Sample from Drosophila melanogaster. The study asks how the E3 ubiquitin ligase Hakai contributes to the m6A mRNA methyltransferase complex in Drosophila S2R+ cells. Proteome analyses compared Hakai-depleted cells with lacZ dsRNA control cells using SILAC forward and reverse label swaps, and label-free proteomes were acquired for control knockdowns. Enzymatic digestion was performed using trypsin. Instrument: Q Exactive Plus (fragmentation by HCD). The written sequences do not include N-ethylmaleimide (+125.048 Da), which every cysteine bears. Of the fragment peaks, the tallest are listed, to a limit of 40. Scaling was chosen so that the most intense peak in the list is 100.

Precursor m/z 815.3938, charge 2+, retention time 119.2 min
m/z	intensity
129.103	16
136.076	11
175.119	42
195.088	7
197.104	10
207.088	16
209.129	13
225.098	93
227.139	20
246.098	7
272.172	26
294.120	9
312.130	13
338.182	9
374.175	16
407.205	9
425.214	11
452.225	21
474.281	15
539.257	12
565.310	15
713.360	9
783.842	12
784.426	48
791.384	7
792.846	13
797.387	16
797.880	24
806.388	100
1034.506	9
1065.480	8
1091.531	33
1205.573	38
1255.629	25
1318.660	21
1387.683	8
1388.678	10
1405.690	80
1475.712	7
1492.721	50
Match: HSSLNGCQIINYR
ID confidence: 99%
Mods: only the fixed ones
Molecular formula: C69H108N22O22S
Theoretical neutral mass: 1628.7729 Da
Cleavages seen: 10 of 12
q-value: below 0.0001
Taxon: Drosophila melanogaster
Order not shown by the fragments: C7-I9
Identified fragments: precursor-H2O++ (806.388), b2 (225.098), y11 (1405.690), y12 (1492.721), y1 (175.119), y9 (1205.573), y8 (1091.531), y10 (1318.660), y3 (452.225), b2-H2O (207.088), y4 (565.310), b3 (312.130), b5 (539.257), immonium Y (136.076), b4 (425.214), a2 (197.104), y11-H2O isotope (1388.678), y2 (338.182), b3-H2O (294.120), b4-H2O (407.205), y7 (1034.506), y11-H2O (1387.683), b9 (1065.480)